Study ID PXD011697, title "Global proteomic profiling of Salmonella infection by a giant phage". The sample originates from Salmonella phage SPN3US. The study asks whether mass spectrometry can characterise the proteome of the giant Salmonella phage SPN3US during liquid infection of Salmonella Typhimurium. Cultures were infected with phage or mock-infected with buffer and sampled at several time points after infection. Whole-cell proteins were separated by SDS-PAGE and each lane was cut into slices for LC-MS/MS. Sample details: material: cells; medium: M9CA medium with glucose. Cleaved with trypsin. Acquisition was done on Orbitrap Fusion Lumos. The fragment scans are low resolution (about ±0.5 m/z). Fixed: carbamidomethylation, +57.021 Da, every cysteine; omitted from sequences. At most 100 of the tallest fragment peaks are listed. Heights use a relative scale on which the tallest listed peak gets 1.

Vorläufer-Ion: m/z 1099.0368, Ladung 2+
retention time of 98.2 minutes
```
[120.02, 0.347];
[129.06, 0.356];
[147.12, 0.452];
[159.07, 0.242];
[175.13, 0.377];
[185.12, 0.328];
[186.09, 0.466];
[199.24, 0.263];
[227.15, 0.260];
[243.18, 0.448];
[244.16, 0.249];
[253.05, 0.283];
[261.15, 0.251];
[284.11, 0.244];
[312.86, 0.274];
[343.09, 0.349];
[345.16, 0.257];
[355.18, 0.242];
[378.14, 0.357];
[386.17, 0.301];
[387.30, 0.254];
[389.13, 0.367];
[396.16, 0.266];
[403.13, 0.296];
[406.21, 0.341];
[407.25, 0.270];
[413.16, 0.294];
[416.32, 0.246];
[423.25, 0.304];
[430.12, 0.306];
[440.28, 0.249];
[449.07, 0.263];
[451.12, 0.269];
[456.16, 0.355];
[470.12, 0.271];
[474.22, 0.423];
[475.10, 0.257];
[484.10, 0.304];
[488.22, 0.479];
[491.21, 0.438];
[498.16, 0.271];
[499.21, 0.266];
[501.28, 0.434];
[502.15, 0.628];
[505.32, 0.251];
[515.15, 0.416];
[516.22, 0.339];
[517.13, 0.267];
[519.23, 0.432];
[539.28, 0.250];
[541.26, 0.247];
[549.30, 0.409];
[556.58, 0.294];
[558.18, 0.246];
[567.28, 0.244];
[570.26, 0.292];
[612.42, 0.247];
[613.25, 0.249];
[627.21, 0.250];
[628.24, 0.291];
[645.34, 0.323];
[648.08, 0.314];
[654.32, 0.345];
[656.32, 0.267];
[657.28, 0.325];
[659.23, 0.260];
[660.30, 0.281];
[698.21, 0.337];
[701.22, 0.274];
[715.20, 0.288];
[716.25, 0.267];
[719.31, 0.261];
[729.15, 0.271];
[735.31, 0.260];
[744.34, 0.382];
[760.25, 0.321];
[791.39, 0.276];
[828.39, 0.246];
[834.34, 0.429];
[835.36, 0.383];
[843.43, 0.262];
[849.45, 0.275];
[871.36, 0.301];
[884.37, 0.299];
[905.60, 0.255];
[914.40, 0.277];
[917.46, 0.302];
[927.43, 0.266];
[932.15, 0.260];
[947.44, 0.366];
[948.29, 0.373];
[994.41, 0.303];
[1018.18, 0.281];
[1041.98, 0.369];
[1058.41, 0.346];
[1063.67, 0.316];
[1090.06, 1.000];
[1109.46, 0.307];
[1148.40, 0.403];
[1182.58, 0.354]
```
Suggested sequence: GQGYIYSYGVDCTAIAAFLK (almost certain, 99%)
Modifications: only the fixed ones
Monoisotopic mass: 2196.0561 Da
Matched intensity: 19%
Protein: Virion structural protein (SPN3US_0141, G5DEN4)
Residues: 189-208
Order taken from the database: G1-Q2, Y6-V10, C12-I15, F18-L19
Fragment matches: imm F at 120.02, y1-H2O at 129.06, y1 at 147.12, b2 at 186.09, b3 at 243.18, b4-NH3 at 389.13, b4 at 406.21, y3 at 407.25, b5-H2O at 501.28, b5 at 519.23, y5 at 549.30, b8-H2O at 914.40, y9 at 994.41, prec-H2O(2+) at 1090.06, y10 at 1109.46